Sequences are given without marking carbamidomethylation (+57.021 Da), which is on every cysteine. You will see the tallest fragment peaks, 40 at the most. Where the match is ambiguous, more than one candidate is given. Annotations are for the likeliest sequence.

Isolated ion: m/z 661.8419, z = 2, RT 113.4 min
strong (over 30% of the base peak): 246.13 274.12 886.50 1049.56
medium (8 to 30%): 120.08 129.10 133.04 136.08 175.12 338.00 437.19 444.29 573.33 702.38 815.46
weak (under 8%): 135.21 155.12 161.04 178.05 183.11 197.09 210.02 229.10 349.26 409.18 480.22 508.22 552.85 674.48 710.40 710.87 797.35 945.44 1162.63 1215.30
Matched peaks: a1 = 133.04 | immonium Y = 136.08 | y1 = 175.12 | a2 = 246.13 | b2 = 274.12 | b3 = 437.19 | y4 = 444.29 | a4 = 480.22 | b4 = 508.22 | y5 = 573.33 | y6 = 702.38 | y7 = 815.46 | y8 = 886.50 | y9 = 1049.56
Match: CLYALEEGIVR
Match confidence: 99%
Formula: C58H95N15O18S | Theoretical neutral mass: 1321.6700 Da | Mass error: -0.6 ppm | Bond coverage: 7 of 10 | Neutral mass: 1321.669 Da

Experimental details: The study covers Homo sapiens and Mus musculus. Digestion enzyme: trypsin. The experiment used Q Exactive as its mass spectrometer.